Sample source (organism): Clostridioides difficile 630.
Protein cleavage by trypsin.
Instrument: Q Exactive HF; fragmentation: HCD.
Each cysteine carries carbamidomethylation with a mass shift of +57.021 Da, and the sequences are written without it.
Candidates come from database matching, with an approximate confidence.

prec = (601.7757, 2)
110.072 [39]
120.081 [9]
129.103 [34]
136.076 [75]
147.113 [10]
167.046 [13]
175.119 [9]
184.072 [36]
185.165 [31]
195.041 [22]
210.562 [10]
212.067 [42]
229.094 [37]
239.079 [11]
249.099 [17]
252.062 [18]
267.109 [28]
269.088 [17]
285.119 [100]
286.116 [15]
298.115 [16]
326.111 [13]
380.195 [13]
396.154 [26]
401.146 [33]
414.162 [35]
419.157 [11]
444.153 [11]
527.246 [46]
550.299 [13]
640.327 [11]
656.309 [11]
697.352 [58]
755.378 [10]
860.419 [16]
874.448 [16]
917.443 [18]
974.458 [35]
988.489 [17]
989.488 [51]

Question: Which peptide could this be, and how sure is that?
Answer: NNGGYGIIEHE
ID confidence: firm, 99%

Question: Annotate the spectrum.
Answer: 285.119 y2 | 414.162 y3 | 527.246 y4 | 640.327 y5 | 697.352 y6 | 860.419 y7 | 917.443 y8 | 974.458 y9 | 229.094 b2 | 286.116 b3 | 267.109 y2-H2O | 396.154 y3-H2O | 212.067 b2-NH3 | 269.088 b3-NH3 | 326.111 b4-NH3 | 380.195 int IEH | 110.072 immonium H | 136.076 immonium Y

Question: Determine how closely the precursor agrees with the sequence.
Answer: The computed m/z is 601.7755; the error is therefore +0.4 ppm.